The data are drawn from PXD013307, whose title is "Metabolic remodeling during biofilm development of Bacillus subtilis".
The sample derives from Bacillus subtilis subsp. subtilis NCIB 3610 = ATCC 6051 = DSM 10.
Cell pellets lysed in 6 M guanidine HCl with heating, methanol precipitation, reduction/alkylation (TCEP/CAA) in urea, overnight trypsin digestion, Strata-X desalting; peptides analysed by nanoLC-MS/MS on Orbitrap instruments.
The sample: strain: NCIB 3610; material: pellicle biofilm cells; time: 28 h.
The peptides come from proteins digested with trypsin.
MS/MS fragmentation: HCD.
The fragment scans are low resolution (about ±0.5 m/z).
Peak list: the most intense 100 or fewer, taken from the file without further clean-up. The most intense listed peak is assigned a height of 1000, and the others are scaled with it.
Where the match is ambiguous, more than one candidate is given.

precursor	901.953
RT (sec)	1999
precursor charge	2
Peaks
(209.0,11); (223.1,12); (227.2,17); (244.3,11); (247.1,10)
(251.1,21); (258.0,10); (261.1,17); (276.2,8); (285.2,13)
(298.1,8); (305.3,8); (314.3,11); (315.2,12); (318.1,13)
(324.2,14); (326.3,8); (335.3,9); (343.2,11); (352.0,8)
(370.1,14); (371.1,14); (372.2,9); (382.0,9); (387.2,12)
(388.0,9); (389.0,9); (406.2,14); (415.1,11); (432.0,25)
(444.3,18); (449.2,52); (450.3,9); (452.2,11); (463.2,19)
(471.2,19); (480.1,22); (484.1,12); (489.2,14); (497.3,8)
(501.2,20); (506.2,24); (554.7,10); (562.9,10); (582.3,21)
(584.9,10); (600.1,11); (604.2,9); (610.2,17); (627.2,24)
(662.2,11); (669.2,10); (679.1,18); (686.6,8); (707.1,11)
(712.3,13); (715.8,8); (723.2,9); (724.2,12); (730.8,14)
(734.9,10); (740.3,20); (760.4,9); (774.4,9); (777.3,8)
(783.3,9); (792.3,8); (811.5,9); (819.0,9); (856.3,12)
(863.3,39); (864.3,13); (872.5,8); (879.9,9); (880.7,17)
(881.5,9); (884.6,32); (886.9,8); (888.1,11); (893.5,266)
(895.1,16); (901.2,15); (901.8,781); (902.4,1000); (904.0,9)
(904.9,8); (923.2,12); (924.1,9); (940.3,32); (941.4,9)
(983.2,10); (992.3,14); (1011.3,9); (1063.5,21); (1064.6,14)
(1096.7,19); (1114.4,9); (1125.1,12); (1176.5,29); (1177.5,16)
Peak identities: 449.2 is y3; 679.1 is y5; 792.3 is y6; 863.3 is y7; 992.3 is y8; 1176.5 is y10; 343.2 is b3; 480.1 is b4; 627.2 is b5; 740.3 is b6; 940.3 is b8; 1011.3 is b9; 506.2 is b9(2+); 463.2 is b4-NH3; 610.2 is b5-NH3; 452.2 is a4; 712.3 is a6; 450.3 is y3 isotope; 864.3 is y7 isotope; 941.4 is b8 isotope; 1177.5 is y10 isotope
Assignment: RSVHFIAEALTENC[+57.0215]R
Match confidence: 99%
Competing matches: n/a
Modified residues: carbamidomethylation on C14
Elemental formula: C76H123N25O24S
Explained intensity: 12%
Backbone bonds with an ion: 9 of 14
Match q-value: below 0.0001
Precursor neutral mass: 1801.891 Da
Stretches of unproven order: R1-V3, T11-E12, N13-R15